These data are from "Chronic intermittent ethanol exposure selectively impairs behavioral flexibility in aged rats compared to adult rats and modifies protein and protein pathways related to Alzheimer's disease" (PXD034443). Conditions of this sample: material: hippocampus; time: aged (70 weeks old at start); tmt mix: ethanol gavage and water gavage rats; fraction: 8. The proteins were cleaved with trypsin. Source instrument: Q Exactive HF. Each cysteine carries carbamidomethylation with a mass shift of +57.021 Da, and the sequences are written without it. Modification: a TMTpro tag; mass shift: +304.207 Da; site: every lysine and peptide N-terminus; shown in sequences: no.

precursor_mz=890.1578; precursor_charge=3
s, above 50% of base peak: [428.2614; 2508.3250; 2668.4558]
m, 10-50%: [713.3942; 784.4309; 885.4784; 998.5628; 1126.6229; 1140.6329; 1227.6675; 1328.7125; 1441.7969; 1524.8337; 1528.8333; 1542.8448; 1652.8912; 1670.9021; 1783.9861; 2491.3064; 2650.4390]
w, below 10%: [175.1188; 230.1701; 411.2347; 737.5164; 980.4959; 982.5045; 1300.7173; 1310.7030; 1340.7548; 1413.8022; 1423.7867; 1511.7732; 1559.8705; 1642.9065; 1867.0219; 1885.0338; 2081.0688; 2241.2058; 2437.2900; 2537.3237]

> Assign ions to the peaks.
175.1188 -> y1; 411.2347 -> y4-NH3; 428.2614 -> y4; 713.3942 -> y7; 737.5164 -> b1; 784.4309 -> y8; 885.4784 -> y9; 998.5628 -> y10; 1126.6229 -> y11; 1140.6329 -> b5; 1227.6675 -> b6; 1300.7173 -> a7; 1310.7030 -> b7-H2O; 1328.7125 -> b7; 1340.7548 -> y13; 1413.8022 -> a8; 1423.7867 -> b8-H2O; 1441.7969 -> b8; 1524.8337 -> b9-H2O; 1528.8333 -> y15; 1542.8448 -> b9; 1642.9065 -> a10; 1652.8912 -> b10-H2O; 1670.9021 -> b10; 1783.9861 -> b11; 1867.0219 -> b12-H2O; 1885.0338 -> b12; 2241.2058 -> b16; 2668.4558 -> prec

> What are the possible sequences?
1. KACGDSTLTQITAGLDPVGR - 0.99

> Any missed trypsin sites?
1 altogether: after K1.

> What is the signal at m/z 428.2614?
The peak at m/z 428.2614 is assigned to y4, which represents the last 4 residues (PVGR), charge 1+.

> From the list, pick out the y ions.
y1, y4, y7, y8, y9, y10, y11, y13 and y15.

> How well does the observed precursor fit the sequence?
The m/z should be 890.1576 in theory, so the error is +0.2 ppm.